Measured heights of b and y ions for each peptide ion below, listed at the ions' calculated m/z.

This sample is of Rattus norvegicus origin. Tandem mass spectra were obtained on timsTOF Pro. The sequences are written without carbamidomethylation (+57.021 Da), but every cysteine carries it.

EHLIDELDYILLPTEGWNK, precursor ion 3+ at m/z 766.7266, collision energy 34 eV
447.235   458 [y3]
493.277   114 [b4]
621.306   999 [b10^2]
677.848   437 [b11^2]
734.390   708 [b12^2]
831.400   916 [y7]
944.484   323 [y8]
965.457   500 [b8]
1057.568   219 [y9]
1128.521   437 [b9]
1241.605   260 [b10]
1354.689   135 [b11]

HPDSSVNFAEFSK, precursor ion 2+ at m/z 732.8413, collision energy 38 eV
235.119   937 [b2]
381.213   999 [y3]
510.256   780 [y4]
581.293   645 [y5]
623.278   759 [b6]
737.321   479 [b7]
842.404   250 [y7]
884.390   583 [b8]
941.473   302 [y8]
1084.469   427 [b10]
1115.537   416 [y10]

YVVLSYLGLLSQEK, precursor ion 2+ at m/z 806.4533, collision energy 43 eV
263.139   775 [b2]
276.155   324 [y2]
362.207   336 [b3]
404.214   280 [y3]
475.292   324 [b4]
491.246   400 [y4]
562.324   240 [b5]
604.330   596 [y5]
717.414   420 [y6]
725.387   268 [b6]
774.436   999 [y7]
838.471   268 [b7]
887.520   523 [y8]
1008.576   276 [b9]
1050.583   431 [y9]
1137.615   248 [y10]
1250.699   88 [y11]
1349.767   360 [y12]

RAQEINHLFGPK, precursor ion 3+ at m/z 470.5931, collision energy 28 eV
244.166   527 [y2]
301.187   813 [y3]
349.703   999 [y6^2]
356.204   304 [b3]
425.220   832 [b7^2]
448.255   472 [y4]
481.762   720 [b8^2]
485.247   974 [b4]
561.340   739 [y5]
583.807   546 [b10^2]
598.331   403 [b5]
698.398   279 [y6]
712.374   614 [b6]
812.441   304 [y7]
849.433   192 [b7]
925.525   124 [y8]
1054.568   254 [y9]

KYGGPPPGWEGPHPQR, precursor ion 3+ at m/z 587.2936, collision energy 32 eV
303.178   721 [y2]
400.230   928 [y3]
503.261   571 [b5]
503.746   539 [y8^2]
537.289   555 [y4]
580.783   333 [y10^2]
629.310   71 [y11^2]
634.342   222 [y5]
677.836   285 [y12^2]
691.363   539 [y6]
706.347   634 [y13^2]
734.858   507 [y14^2]
754.388   198 [b8]
793.381   698 [b15^2]
816.389   309 [y15^2]
940.468   999 [b9]
1257.612   71 [y11]

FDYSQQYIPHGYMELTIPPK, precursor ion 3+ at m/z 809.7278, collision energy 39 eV
341.218   999 [y3]
426.166   721 [b3]
513.198   631 [b4]
829.934   563 [y14^2]
893.963   443 [y15^2]
932.378   285 [b7]
957.993   376 [y16^2]
1001.509   330 [y17^2]
1083.040   819 [y18^2]
1092.509   466 [b18^2]

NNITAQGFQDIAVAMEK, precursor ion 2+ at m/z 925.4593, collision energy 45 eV
229.093   412 [b2]
342.177   793 [b3]
407.196   814 [y3]
443.225   999 [b4]
478.233   669 [y4]
514.262   360 [b5]
577.301   494 [y5]
642.321   237 [b6]
648.339   453 [y6]
699.342   463 [b7]
761.423   783 [y7]
846.410   433 [b8]
876.450   525 [y8]
974.469   556 [b9]
1004.508   360 [y9]
1151.577   103 [y10]
1208.598   268 [y11]
1336.657   618 [y12]
1372.686   103 [b13]
1407.694   278 [y13]
1508.741   103 [y14]